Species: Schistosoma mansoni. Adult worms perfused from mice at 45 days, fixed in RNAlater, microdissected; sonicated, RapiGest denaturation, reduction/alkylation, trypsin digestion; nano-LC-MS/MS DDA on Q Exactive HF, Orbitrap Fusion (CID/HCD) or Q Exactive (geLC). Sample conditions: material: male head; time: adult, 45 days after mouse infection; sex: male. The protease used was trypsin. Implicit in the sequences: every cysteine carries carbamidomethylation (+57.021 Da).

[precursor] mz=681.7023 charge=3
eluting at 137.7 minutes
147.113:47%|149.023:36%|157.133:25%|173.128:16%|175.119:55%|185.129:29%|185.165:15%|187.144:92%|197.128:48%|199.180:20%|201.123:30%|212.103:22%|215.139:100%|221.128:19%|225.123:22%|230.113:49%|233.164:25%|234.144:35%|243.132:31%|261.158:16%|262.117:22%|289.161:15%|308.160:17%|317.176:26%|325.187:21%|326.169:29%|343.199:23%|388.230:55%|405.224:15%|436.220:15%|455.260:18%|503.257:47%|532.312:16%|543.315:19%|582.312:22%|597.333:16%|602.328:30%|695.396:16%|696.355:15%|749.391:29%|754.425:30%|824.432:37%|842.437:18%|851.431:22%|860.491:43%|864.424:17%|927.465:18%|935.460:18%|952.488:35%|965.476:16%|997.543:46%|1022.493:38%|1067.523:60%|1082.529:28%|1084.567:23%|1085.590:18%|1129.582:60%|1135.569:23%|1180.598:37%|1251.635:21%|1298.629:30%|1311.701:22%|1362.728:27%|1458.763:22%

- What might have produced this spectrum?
  ELTQLFNLSHSQLGQLSK
Certainty: 99%

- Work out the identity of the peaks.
  m/z 147.113: y1
m/z 215.139: a2
m/z 225.123: b2-H2O
m/z 234.144: y2
m/z 243.132: b2
m/z 325.187: internal-LTQ-H2O
m/z 326.169: b3-H2O
m/z 343.199: internal-LTQ
m/z 503.257: internal-QLFN
m/z 532.312: y5
m/z 860.491: y8
m/z 997.543: y9
m/z 1084.567: y10
m/z 1311.701: y12
m/z 1458.763: y13

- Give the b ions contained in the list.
  b2.

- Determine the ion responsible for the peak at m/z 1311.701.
  It is y12 at m/z 1311.701: the last 12 residues (NLSHSQLGQLSK), charge 1+.